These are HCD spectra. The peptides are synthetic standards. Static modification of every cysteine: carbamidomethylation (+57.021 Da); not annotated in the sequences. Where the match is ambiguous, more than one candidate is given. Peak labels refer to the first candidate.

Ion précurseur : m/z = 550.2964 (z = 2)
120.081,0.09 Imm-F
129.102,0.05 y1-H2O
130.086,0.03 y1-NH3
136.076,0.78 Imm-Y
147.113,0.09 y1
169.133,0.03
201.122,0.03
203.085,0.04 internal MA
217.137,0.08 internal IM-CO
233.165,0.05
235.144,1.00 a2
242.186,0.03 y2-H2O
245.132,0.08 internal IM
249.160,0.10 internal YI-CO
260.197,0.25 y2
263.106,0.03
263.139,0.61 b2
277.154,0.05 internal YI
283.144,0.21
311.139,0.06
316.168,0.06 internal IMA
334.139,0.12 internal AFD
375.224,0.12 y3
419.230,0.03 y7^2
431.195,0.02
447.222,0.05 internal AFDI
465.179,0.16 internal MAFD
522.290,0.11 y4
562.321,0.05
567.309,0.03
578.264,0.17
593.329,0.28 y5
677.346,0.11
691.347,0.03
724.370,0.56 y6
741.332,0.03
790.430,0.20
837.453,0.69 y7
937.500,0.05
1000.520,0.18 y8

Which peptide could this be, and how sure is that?
VYIMAFDIK
Est. probability: 99%
Other contenders: n/a

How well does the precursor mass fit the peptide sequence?
The theoretical m/z is 550.2965, which gives an error of -0.1 ppm.

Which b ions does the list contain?
b2.

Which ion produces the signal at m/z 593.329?
The signal at m/z 593.329 is annotated y5: the last 5 residues (AFDIK), charge 1+.